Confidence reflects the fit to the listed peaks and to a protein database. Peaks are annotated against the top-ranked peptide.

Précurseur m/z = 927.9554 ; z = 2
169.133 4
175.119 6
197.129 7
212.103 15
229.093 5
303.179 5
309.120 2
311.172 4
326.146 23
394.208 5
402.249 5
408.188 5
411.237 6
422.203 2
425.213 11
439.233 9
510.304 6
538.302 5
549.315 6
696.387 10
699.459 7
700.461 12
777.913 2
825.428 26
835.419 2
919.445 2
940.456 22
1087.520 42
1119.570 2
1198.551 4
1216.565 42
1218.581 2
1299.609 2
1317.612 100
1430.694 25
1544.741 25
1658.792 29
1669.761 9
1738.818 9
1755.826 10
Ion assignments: 169.13 [a2] | 175.12 [y1] | 197.13 [b2] | 212.10 [int(PN)] | 229.09 [int(NN)] | 303.18 [y2] | 311.17 [b3] | 326.15 [int(PNN)] | 402.25 [y3] | 408.19 [b4-17] | 425.21 [b4] | 439.23 [int(PNNL)] | 510.30 [a5] | 538.30 [b5] | 549.32 [y4] | 696.39 [y5] | 825.43 [y6] | 919.45 [precursor-17^2] | 940.46 [y7] | 1087.52 [y8] | 1198.55 [y9-18] | 1216.57 [y9] | 1299.61 [y10-18] | 1317.61 [y10] | 1430.69 [y11] | 1544.74 [y12] | 1658.79 [y13] | 1738.82 [y14-17] | 1755.83 [y14]
What it could be:
* VPNNLTEFDEFFVQR (prob. 99%)
Mods: none
Formula: C85H123N21O26
Theoretical neutral mass: 1853.8948 Da
Mass error: +0.8 ppm
Intensity explained: 90%
Bonds covered: 14 of 14
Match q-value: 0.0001
Stretches of unproven order: none

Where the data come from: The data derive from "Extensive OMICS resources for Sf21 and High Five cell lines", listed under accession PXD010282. The study's record names Spodoptera frugiperda and Trichoplusia ni. Sample conditions: strain: High Five; material: cells; extract: tryptic peptides, high pH reversed-phase prefractionated; method: MaxQuant Andromeda peak list, HCD FTMS. Proteolytic enzyme: trypsin. Multiply charged fragments may be listed at their singly charged m/z, since the data were charge-deconvoluted.